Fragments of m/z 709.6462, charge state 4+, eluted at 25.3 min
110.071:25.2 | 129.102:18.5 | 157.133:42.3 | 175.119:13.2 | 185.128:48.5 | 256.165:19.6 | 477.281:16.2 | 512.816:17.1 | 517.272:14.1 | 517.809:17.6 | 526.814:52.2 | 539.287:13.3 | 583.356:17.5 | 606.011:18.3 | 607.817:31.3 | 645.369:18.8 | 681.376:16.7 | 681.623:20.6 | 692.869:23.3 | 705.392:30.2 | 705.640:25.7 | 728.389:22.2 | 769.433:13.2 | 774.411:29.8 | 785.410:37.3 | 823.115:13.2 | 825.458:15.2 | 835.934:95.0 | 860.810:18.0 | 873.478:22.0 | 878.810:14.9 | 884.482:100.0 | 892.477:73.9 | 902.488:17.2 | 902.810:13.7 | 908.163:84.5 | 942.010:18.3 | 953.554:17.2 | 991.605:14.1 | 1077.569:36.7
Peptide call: IAALQRGDKVITNAGLHGFVEKVNER
Confidence in the match: 0.99
Modifications: none
Molecular formula: C124H207N39O37
Monoisotopic mass: 2834.5515 Da
Precursor error: +1.5 ppm
Bond coverage: 19 of 25
Species: Akkermansia muciniphila
Precursor neutral mass: 2834.556 Da
Fragment matches: imm. H = 110.07, a2 = 157.13, y1 = 175.12, b2 = 185.13, b3 = 256.17, b9++ = 477.28, y4 = 517.27, b10-H2O++ = 517.81, b10++ = 526.81, y9++ = 539.29, b11++ = 583.36, b18+++ = 606.01, y10++ = 607.82, y5 = 645.37, y25++++ = 681.38, y25++++ M+1 = 681.62, y12++ = 692.87, p-NH3++++ = 705.39, p-NH3++++ M+1 = 705.64, y13++ = 728.39, y6 = 774.41, y14++ = 785.41, y22+++ = 823.12, b8 = 825.46, y15++ = 835.93, y23+++ = 860.81, y7 = 873.48, y24+++ = 884.48, y16++ = 892.48, y25+++ = 908.16, y17++ = 942.01, b9 = 953.55, y9 = 1077.57

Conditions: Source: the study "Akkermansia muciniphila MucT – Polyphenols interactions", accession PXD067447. The sample under study is from Akkermansia muciniphila ATCC BAA-835. Recorded for this sample: strain: MucT (ATCC BAA-835); material: cells; medium: basal medium; treatment: vehicle control; time: 21 h. The protein sample was treated with trypsin for digestion. The measurements used Orbitrap Exploris 480 as the mass spectrometer and HCD for fragmentation.